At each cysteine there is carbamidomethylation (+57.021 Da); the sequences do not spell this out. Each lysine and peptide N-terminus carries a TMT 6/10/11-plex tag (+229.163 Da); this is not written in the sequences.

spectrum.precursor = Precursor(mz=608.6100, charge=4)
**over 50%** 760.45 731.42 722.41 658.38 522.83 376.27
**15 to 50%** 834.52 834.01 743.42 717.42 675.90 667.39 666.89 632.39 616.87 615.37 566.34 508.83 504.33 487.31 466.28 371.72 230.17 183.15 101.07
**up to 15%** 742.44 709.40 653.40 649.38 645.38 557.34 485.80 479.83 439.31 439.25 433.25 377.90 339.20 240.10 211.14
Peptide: DKTQISTTQPIQQQK (99%)
Mods: only the fixed ones | Elemental formula: C97[13C]12H186N25[15N]3O33 | Monoisotopic mass: 2430.4051 Da | Mass error: +2.4 ppm | Share of listed intensity explained: 75% | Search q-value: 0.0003 | Protein: Ubiquitin associated protein 2 (UBAP2, A0A8V0YHU8) | Observed mass: 2430.411 Da | Stretches of unproven order: D1-Q4, P10-I11
Fragment matches:
imm. Q	101.07
internal PI-CO	183.15
internal PI	211.14
tag ion	230.17
internal QPI	339.20
y1	376.27
b4²⁺	466.28
y6²⁺	485.80
y2-NH3	487.31
y2	504.33
b5²⁺	522.83
b6-H2O²⁺	557.34
b6²⁺	566.34
y3-NH3	615.37
b7²⁺	616.87
y3	632.39
b8-H2O²⁺	658.38
b8²⁺	667.39
b9-H2O²⁺	722.41
b9²⁺	731.42
y4-H2O	742.44
y4-NH3	743.42
y4	760.45

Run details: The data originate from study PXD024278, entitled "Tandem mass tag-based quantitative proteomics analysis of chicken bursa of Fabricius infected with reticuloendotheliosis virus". Material from Gallus gallus was analysed. Recorded for this sample: strain: specific-pathogen-free chicken; material: bursa of Fabricius; fraction: 8. Proteins were proteolysed with trypsin. Precursors were fragmented using HCD; instrument: Q Exactive Plus.